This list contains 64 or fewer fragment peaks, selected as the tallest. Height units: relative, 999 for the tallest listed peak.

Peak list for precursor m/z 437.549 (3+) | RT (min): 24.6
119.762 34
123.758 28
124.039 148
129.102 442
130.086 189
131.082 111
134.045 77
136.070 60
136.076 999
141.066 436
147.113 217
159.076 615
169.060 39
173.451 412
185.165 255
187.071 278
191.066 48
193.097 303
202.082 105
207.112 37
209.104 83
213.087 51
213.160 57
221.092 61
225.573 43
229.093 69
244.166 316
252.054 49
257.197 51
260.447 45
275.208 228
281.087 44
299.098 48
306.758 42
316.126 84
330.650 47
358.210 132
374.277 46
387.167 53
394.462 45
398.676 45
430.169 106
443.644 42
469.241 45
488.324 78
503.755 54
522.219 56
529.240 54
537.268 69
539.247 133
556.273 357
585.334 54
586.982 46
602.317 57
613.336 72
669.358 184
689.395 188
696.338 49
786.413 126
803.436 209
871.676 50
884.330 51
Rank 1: GETGYNSNNVKK
Confidence: confident, 99%
Modified residues: none
Molecular formula: C54H87N17O21
Share of listed intensity explained: 47%
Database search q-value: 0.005
Protein's organism: Fusobacterium nucleatum
Observed mass: 1309.625 Da
Order taken from the database: G1-E2, T3-Y5, S7-N8
Ion assignments:
129.102 y1-H2O
130.086 y1-NH3
136.076 imm. Y
147.113 y1
159.076 a2
169.060 b2-H2O
187.071 b2
257.197 y2-H2O
275.208 y2
316.126 internal-NSN
374.277 y3
430.169 internal-NSNN
488.324 y4
503.755 y9-NH3^2
585.334 y5-NH3
689.395 y6
786.413 y7-NH3
803.436 y7

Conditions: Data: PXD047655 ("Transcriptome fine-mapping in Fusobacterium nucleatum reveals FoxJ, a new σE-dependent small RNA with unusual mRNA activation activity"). Sampled organism(s): Fusobacterium nucleatum subsp. nucleatum ATCC 23726. The enzyme used for digestion was trypsin. Spectra were recorded on Orbitrap Fusion using HCD fragmentation.